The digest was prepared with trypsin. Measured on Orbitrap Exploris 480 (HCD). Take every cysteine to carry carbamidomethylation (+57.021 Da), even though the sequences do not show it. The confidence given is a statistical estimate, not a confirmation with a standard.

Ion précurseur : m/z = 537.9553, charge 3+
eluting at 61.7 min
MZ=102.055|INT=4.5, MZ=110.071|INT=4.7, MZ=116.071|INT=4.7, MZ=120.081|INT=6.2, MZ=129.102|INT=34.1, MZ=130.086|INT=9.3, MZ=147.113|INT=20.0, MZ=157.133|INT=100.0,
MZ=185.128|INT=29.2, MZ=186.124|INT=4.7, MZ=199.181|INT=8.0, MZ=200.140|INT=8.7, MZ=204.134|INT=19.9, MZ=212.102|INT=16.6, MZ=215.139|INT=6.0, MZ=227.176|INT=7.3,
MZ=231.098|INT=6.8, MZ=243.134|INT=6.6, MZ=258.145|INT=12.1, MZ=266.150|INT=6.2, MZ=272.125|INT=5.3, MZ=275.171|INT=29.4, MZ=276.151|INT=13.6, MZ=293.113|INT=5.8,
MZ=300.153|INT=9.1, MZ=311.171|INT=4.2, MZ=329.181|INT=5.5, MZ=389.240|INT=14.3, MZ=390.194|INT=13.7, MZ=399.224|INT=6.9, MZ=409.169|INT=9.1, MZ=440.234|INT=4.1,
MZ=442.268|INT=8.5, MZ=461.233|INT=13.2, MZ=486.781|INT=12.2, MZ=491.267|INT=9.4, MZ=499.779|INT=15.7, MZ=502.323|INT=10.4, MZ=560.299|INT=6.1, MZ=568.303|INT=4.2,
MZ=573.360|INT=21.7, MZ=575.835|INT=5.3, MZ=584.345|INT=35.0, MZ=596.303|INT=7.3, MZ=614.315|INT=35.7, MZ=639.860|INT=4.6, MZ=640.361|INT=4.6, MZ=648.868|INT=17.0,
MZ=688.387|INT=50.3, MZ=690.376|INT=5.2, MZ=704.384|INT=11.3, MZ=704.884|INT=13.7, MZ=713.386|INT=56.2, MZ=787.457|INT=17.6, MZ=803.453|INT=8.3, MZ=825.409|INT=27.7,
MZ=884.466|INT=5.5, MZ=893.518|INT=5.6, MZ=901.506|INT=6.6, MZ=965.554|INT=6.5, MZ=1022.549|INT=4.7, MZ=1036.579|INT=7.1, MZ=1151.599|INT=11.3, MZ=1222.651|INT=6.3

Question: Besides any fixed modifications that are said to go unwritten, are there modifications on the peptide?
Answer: No, none to report.

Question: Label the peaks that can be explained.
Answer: [(147.113, "y1 +K"), (389.240, "y3 +IE"), (502.323, "y4 +L"), (573.360, "y5 +A"), (688.387, "y6 +D"), (787.457, "y7 +V"), (901.506, "y8 +N"), (499.779, "y9(2+) +P"), (200.140, "b2 +AK"), (329.181, "b3 +E"), (442.268, "b4 +L"), (614.315, "b6 +GD"), (825.409, "b8 +PN"), (129.102, "y1-H2O"), (130.086, "y1-NH3"), (258.145, "y2-H2O"), (884.466, "y8-NH3"), (491.267, "y9-NH3(2+)"), (311.171, "b3-H2O"), (596.303, "b6-H2O"), (300.153, "int. ELG"), (399.224, "int. VDAL"), (102.055, "E immonium")]

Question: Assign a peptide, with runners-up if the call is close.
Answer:
  AKELGDPNVDALIEK (99%)

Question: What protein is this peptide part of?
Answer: Tetratricopeptide repeat protein (DW712_22450, A0A414KZF4, Bacteroides intestinalis), residues 550 to 564 (other genes whose proteins hold it: 3).

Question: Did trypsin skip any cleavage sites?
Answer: Number missed: 1, directly after K2.

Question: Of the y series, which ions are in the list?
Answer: y1, y3, y4, y5, y6, y7, y8 and y9.

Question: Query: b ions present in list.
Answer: b2, b3, b4, b6 and b8.